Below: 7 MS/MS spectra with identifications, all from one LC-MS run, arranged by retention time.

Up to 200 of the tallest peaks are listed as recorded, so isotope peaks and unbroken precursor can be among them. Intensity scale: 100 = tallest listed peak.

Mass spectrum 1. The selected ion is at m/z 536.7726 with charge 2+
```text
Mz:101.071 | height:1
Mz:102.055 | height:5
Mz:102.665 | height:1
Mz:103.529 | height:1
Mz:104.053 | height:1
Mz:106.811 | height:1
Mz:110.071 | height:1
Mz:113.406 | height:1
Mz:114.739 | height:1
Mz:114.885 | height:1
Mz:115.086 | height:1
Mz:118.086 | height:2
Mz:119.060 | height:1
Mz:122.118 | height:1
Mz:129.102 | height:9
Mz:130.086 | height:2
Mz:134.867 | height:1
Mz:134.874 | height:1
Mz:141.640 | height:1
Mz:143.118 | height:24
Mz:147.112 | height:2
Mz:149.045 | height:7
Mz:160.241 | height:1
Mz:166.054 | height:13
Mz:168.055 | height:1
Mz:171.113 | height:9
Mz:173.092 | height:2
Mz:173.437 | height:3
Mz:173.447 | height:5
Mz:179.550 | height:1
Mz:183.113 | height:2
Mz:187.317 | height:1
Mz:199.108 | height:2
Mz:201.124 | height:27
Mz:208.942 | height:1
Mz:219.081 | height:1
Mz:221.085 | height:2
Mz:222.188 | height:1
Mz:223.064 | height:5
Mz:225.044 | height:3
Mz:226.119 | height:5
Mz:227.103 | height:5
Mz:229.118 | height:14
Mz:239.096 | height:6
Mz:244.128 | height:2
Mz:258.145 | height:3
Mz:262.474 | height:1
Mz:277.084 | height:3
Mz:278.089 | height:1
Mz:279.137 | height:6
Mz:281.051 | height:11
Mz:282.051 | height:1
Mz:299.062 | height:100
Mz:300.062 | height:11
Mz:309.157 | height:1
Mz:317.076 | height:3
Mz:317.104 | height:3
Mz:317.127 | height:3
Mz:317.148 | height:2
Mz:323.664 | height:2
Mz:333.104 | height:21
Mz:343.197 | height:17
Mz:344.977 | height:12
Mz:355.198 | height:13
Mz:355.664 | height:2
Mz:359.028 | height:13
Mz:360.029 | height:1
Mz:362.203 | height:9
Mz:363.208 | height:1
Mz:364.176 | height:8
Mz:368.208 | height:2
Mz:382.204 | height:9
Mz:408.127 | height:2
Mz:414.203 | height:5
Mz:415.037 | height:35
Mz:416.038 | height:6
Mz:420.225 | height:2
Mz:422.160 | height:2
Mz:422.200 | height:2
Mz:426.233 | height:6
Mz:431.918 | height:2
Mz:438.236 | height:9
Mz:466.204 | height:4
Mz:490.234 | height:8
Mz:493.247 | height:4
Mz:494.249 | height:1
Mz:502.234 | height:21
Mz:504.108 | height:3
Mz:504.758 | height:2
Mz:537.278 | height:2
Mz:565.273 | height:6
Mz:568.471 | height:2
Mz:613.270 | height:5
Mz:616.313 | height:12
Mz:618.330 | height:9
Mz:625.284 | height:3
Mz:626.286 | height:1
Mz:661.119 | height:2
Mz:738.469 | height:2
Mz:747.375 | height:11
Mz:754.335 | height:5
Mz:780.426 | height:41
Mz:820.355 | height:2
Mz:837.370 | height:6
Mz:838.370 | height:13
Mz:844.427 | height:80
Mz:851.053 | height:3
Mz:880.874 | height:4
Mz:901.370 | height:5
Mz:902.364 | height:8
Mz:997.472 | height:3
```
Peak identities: y1 118.09; y3 343.20; y4 490.23; y5 618.33; y6 747.38; y7 844.43; b2 229.12; b7^2 414.20; y4-CH4SO 426.23; y7-CH4SO 780.43; a2 201.12; PEK internal 355.20; PEKM(ox) internal 502.23; immonium Q 101.07; immonium E 102.06; immonium M 104.05
Call: VEPEKM(ox)PQV
Certainty: 0.99
Alternative assignments: none found
Elemental formula: C46H77N11O16S; Error: +3.4 ppm; Explained intensity: 34%; From protein: Fanconi anemia group A protein (FANCA, O15360); Stretches of unproven order: V1-E2

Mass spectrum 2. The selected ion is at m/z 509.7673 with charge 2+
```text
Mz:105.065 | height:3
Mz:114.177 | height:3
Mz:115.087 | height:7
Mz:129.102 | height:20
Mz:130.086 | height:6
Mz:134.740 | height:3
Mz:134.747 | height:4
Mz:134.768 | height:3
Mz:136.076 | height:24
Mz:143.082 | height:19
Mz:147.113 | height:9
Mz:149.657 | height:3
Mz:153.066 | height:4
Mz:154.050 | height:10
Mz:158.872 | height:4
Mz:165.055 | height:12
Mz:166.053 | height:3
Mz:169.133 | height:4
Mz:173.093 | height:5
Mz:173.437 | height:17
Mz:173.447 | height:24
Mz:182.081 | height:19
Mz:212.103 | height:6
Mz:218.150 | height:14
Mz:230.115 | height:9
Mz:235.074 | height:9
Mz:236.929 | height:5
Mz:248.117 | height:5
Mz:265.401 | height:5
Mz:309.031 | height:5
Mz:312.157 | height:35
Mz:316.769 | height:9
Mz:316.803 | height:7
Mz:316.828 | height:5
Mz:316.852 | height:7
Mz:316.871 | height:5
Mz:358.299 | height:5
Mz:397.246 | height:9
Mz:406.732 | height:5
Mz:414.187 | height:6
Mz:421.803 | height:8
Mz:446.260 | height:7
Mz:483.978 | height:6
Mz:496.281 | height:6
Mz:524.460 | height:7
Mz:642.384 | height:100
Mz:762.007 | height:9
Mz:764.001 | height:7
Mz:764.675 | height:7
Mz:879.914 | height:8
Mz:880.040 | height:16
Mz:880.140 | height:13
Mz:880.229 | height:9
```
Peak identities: y1 147.11; y2 218.15; y4 446.26; y6 642.38; b2 143.08; b3 230.12; y1-H2O 129.10; y1-NH3 130.09; b3-H2O 212.10; a2 115.09; PVD internal 312.16
Call: AASM(ox)PVDIAK
Certainty: 0.99
Alternative assignments: none found
Elemental formula: C43H75N11O15S; Error: +3.5 ppm; Explained intensity: 41%; From protein: Mitochondrial 2-oxoglutarate/malate carrier protein (SLC25A11, Q02978); Stretches of unproven order: P5-V6, D7-I8

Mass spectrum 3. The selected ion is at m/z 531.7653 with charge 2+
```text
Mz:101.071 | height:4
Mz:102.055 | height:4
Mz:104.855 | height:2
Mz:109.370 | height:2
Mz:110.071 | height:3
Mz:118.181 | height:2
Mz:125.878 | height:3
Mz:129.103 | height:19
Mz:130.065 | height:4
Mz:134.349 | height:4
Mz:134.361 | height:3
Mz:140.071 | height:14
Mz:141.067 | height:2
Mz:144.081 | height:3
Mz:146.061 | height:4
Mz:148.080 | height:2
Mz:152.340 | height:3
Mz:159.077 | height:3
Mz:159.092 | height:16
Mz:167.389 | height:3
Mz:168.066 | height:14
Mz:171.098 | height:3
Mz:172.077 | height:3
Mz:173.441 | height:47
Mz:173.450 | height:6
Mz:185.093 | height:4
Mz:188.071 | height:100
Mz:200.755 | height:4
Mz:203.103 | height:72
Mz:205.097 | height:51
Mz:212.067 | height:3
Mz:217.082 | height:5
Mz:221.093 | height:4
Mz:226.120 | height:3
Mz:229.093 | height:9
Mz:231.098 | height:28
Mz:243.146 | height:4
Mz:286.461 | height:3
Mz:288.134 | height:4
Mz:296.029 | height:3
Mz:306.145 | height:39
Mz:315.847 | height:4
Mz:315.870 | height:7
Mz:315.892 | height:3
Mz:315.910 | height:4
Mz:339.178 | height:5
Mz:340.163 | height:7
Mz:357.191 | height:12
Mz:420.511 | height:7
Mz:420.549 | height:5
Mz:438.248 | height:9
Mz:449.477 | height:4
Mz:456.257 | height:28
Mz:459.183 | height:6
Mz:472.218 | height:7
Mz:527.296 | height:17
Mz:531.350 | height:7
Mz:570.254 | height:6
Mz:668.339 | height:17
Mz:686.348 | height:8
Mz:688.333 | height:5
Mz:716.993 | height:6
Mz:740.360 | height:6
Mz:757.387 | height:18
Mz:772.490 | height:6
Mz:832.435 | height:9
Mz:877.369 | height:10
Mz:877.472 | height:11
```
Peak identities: y1 205.10; y2 306.15; y7 832.44; b2 231.10; b4 459.18; b6 686.35; b7 757.39; y2-H2O 288.13; b5-NH3 570.25; b6-H2O 668.34; b7-NH3 740.36; a2 203.10; NNK internal 357.19; NNKV internal 456.26; immonium E 102.06; immonium W 159.09
Call: TENNKVATW
Certainty: 0.99
Alternative assignments: none found
Elemental formula: C46H71N13O16; Error: +1.8 ppm; Explained intensity: 44%; From protein: E3 ubiquitin-protein ligase UBR5 (UBR5, O95071); Stretches of unproven order: T1-E2, K5-V6

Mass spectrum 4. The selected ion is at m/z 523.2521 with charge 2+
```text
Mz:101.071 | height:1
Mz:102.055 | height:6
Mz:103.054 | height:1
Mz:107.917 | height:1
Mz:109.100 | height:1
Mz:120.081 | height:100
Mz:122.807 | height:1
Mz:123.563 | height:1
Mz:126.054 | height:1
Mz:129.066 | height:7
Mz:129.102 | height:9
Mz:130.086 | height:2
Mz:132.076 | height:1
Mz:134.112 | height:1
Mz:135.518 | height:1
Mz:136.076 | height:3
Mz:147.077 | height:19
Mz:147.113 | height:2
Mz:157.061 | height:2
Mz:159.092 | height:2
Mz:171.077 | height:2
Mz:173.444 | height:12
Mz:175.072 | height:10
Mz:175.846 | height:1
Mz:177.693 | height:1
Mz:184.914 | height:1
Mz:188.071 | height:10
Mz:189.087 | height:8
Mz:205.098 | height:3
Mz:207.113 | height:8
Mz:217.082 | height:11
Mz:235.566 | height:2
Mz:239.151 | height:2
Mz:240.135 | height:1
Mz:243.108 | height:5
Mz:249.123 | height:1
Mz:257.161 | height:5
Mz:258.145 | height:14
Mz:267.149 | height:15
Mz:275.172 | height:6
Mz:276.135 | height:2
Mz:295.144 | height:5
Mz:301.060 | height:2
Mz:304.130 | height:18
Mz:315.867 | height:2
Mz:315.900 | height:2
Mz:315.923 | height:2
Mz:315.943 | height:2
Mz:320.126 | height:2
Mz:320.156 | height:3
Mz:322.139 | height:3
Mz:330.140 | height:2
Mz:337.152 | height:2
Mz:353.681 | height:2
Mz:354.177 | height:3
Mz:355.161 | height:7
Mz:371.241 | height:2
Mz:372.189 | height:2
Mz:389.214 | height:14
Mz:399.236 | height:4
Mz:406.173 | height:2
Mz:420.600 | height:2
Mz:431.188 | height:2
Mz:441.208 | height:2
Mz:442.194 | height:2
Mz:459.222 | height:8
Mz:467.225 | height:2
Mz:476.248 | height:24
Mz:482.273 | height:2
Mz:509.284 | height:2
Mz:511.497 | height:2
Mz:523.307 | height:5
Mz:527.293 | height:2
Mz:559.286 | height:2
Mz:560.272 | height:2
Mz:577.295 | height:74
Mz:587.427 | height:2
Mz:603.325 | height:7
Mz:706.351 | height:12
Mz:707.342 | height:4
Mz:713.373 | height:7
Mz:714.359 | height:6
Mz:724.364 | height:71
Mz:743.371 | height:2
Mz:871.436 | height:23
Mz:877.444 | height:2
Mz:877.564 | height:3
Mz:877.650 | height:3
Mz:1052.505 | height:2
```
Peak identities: y1 147.11; y2 275.17; y3 389.21; y4 476.25; y5 577.30; y6 724.36; y7 871.44; b2 175.07; b3 322.14; y1-H2O 129.10; y1-NH3 130.09; y2-H2O 257.16; y2-NH3 258.15; y3-NH3 372.19; y4-NH3 459.22; y5-H2O 559.29; y5-NH3 560.27; y6-H2O 706.35; y6-NH3 707.34; y6-H2O^2 353.68; b2-H2O 157.06; b3-H2O 304.13; a2 147.08; TS-H2O internal 171.08; TS internal 189.09; NQ internal 243.11; FT internal 249.12; FF-CO internal 267.15; FF internal 295.14; SNQ internal 330.14; TSNQ internal 431.19; immonium Q 101.07; immonium F 120.08
Call: SSFFTSNQK
Certainty: 0.99
Alternative assignments: none found
Elemental formula: C46H68N12O16; Error: +1.9 ppm; Explained intensity: 73%; From protein: Mitochondrial inner membrane protease ATP23 homolog (ATP23, Q9Y6H3); Stretches of unproven order: none

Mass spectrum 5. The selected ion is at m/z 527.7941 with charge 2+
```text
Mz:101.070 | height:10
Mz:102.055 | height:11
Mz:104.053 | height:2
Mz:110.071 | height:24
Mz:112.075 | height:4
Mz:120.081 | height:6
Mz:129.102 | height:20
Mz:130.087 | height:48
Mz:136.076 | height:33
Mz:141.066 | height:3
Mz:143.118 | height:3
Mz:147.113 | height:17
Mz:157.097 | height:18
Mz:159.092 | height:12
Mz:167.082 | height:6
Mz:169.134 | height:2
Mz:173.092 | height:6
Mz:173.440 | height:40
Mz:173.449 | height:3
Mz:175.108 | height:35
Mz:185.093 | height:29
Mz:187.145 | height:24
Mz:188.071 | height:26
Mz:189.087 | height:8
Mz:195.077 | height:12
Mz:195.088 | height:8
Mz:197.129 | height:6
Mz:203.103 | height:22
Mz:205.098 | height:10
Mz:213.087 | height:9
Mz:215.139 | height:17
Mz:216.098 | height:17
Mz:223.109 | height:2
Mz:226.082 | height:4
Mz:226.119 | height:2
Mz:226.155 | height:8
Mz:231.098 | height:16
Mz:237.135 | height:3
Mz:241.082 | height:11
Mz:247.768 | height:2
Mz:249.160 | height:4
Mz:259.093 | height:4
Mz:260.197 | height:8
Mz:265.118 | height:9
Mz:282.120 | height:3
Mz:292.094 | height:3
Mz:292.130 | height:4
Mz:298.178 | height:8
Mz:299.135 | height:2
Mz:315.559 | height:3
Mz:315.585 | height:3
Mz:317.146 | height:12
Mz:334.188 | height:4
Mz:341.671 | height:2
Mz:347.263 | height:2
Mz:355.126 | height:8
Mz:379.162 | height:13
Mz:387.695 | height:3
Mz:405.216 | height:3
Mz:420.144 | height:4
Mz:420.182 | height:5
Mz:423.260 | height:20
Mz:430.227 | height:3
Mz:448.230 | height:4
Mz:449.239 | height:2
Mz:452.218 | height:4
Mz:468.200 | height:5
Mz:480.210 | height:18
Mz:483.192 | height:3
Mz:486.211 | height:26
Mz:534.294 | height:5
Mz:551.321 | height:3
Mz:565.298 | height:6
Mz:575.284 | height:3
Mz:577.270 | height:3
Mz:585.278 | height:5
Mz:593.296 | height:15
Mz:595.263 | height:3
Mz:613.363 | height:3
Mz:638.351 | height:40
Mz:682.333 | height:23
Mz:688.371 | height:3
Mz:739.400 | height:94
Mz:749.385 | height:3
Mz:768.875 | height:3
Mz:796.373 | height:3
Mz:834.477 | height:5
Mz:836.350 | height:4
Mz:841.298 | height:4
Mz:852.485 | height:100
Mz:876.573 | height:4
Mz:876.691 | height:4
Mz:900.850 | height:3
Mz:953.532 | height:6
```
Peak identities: y1 147.11; y2 260.20; y3 423.26; y4 551.32; y5 638.35; y6 739.40; y7 852.49; y8 953.53; b2 203.10; y1-H2O 129.10; y1-NH3 130.09; y4-NH3 534.29; y7-H2O 834.48; b2-H2O 185.09; b3-H2O 298.18; a2 175.11; TL-CO internal 187.15; TS internal 189.09; TL-H2O internal 197.13; TL internal 215.14; SQ internal 216.10; QY internal 292.13; TSQ-H2O internal 299.14; TSQ internal 317.15; SQY internal 379.16; QYI internal 405.22; LTSQ internal 430.23; TSQY internal 480.21; immonium Q 101.07; immonium Y 136.08
Call: TTLTSQYIK
Certainty: 0.99
Alternative assignments: none found
Elemental formula: C47H79N11O16; Error: +2.9 ppm; Explained intensity: 58%; From protein: Plectin (PLEC, Q15149); Stretches of unproven order: none

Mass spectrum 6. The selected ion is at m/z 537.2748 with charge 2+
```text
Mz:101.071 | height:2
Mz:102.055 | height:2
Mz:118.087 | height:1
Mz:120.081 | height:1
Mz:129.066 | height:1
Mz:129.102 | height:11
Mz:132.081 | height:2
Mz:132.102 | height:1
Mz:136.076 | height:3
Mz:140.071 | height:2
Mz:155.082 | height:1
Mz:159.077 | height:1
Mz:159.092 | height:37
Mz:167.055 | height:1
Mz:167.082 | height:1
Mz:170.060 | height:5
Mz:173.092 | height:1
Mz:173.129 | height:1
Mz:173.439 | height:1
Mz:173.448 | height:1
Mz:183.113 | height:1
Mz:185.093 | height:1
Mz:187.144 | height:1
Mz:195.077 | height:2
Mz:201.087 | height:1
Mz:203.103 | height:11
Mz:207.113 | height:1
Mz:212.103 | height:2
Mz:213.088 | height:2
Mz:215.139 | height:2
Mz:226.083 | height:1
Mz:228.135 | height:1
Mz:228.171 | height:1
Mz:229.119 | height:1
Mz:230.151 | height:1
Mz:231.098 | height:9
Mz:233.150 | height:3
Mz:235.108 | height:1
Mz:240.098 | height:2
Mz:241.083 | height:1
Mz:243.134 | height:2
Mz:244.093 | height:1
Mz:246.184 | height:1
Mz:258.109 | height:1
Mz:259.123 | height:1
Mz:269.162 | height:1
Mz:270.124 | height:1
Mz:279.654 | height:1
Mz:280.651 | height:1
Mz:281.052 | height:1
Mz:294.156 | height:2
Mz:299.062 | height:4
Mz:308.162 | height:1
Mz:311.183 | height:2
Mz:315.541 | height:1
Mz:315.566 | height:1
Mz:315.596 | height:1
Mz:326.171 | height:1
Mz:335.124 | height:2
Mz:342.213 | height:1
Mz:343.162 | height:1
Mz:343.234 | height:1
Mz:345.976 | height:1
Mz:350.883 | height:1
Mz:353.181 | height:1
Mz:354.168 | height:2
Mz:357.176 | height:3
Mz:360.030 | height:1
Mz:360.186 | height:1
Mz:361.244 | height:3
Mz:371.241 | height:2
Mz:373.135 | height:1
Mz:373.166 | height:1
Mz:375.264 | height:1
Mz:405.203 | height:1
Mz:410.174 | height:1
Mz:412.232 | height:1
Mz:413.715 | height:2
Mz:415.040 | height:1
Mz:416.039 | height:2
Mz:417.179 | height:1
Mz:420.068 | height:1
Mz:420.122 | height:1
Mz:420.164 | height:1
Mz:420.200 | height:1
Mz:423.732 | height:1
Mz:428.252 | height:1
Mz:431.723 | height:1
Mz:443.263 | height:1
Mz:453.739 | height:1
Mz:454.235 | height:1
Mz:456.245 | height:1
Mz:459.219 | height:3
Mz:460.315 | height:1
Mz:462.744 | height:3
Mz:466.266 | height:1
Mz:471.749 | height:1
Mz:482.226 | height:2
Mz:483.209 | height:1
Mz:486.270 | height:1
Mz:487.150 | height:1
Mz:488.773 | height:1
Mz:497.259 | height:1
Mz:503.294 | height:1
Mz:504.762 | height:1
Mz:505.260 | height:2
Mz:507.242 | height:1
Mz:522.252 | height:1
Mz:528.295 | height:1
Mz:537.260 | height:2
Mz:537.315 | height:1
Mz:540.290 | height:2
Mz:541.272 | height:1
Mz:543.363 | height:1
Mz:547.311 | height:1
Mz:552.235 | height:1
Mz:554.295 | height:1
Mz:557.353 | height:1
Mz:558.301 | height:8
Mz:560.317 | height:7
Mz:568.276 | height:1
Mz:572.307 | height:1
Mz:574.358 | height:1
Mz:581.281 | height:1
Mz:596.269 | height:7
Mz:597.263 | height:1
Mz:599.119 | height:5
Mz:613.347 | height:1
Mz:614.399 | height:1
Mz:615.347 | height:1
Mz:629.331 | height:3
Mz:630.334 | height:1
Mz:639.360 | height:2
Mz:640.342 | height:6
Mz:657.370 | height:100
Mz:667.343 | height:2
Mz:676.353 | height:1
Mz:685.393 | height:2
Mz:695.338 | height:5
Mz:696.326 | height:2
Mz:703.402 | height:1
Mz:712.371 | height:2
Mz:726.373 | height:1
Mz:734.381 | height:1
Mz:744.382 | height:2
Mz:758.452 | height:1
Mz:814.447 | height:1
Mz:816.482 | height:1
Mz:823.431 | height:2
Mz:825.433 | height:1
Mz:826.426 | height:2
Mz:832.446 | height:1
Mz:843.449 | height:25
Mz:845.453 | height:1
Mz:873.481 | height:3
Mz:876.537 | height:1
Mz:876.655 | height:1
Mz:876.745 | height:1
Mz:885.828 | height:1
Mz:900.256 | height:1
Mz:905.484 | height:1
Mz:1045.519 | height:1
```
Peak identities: y1 118.09; y4 503.29; y5 560.32; y6 657.37; y7 843.45; b2 231.10; b3 417.18; y2-H2O 228.14; y2-NH3 229.12; y4-NH3 486.27; y6-H2O 639.36; y6-NH3 640.34; y7-H2O 825.43; y7-NH3 826.43; y7-NH3^2 413.72; b2-H2O 213.09; a2 203.10; PG internal 155.08; PGR internal 311.18; PGRT internal 412.23; PGRTQ internal 540.29; immonium Q 101.07; immonium E 102.06; immonium W 159.09
Call: TEWPGRTQV
Certainty: 0.90
Alternative assignments: none found
Elemental formula: C47H72N14O15; Error: +4.6 ppm; Explained intensity: 55%; From protein: Folylpolyglutamate synthase, mitochondrial (FPGS, Q05932); Stretches of unproven order: T1-E2, R6-Q8
Probably co-isolated: QELENVKTL (2+, m/z 537.30): y1 132.10; y2 233.15; b2 258.11; y3 361.24; y4 460.32; y5 574.36; y6 703.40; y7 816.48

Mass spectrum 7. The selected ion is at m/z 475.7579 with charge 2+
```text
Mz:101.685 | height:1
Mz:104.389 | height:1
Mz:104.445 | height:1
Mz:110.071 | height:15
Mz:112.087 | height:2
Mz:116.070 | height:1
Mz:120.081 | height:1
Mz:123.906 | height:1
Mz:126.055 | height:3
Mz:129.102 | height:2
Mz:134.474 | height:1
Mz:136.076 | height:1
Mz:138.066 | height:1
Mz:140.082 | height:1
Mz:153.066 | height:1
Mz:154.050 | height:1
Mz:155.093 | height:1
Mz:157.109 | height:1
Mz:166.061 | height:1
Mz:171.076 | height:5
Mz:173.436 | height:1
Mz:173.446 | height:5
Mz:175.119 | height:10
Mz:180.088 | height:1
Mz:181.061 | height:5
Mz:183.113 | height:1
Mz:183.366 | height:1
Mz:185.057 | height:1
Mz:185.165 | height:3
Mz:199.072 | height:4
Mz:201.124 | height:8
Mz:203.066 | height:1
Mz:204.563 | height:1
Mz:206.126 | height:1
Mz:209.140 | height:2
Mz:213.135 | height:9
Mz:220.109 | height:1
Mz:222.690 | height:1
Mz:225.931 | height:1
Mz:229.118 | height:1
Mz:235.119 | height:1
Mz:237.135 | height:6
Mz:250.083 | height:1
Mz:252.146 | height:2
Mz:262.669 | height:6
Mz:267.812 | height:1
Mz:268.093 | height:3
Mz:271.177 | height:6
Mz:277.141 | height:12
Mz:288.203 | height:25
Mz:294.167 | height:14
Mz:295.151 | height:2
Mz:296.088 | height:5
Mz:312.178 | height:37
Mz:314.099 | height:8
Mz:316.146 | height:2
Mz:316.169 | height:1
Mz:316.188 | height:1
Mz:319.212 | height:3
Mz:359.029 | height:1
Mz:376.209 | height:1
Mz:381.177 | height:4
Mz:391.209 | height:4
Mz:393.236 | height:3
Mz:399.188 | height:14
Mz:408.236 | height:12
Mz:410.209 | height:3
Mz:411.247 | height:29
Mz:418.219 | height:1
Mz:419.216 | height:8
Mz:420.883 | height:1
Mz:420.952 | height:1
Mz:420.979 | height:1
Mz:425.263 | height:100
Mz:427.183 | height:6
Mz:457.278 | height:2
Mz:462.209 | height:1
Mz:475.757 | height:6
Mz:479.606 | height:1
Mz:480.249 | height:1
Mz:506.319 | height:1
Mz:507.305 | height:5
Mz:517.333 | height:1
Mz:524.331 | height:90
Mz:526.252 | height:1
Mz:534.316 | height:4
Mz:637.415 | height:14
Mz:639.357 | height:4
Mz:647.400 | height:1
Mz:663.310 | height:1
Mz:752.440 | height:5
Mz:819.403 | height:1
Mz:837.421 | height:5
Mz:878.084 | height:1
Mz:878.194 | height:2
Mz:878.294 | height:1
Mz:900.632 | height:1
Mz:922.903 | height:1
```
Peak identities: y2 288.20; y3 425.26; y4 524.33; y4^2 262.67; y5 637.42; y5^2 319.21; y6 752.44; b2 199.07; b3 314.10; b4 427.18; b5 526.25; b6 663.31; b7^2 410.21; y2-NH3 271.18; y3-NH3 408.24; y4-H2O 506.32; y4-NH3 507.31; b2-H2O 181.06; b3-H2O 296.09; a2 171.08; a4 399.19; precursor^2 475.76; SD-H2O internal 185.06; DL-CO internal 201.12; SD internal 203.07; VH-CO internal 209.14; DL internal 229.12; VH internal 237.14; HR internal 294.17; VHR internal 393.24; immonium H 110.07; immonium R-NH3 112.09
Call: (pyro)-QSDLVHRI
Certainty: 0.99
Alternative assignments: none found
Elemental formula: C41H67N13O13; Error: +3.3 ppm; Explained intensity: 67%; From protein: 26S proteasome non-ATPase regulatory subunit 12 (PSMD12, O00232); Stretches of unproven order: Q1-S2

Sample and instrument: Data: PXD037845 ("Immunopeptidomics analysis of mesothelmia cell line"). Organism of origin: Homo sapiens. HLA class I immunopeptidome of a patient-derived epithelioid mesothelioma cell line, explored to find candidate tumor antigens (cancer testis antigens, endogenous retrovirus-derived and modified peptides) for vaccines. HLA-I peptides were immunoprecipitated from one cell line and fractionated into 10 pooled RP-HPLC fractions, each analysed by LC-MS/MS. The samples were not digested with a protease. Source instrument: Orbitrap Fusion.